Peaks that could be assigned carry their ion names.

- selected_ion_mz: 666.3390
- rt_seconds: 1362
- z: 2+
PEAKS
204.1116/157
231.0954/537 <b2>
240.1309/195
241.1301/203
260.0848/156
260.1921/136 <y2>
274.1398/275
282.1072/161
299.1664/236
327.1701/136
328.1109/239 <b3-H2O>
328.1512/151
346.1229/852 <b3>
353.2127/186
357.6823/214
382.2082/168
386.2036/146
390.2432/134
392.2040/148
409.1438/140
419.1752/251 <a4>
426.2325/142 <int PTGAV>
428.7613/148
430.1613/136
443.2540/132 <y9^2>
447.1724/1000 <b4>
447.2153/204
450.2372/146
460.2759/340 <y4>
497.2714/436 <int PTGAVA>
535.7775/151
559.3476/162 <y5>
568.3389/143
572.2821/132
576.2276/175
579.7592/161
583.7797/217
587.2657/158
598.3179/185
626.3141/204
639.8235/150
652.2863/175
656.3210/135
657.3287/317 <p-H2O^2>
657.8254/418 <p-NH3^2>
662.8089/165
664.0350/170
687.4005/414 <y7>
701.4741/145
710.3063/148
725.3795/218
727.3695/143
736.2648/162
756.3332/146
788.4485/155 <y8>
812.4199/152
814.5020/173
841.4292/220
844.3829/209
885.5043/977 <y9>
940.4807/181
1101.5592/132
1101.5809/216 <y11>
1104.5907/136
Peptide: TEDTPTGAVAEKL (near certain)
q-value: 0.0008
Source protein: Late embryogenesis abundant protein At3g53040-like (LOC101494467, A0A1S2Y0W2)
Position in protein: 241-253
Precursor neutral mass: 1330.663 Da
Residues the ladder does not order: T1-E2, G7-A8, A10-E11, K12-L13

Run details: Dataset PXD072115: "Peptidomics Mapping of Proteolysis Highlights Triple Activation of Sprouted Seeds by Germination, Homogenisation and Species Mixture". Endogenous peptides loaded on EvoTips; EvoSep One 30 samples-per-day method on a C18 Endurance column (15 cm), 44 min gradient; timsTOF Pro positive mode with TIMS and PASEF data-dependent acquisition, m/z 100-1700. Instrument: timsTOF Pro.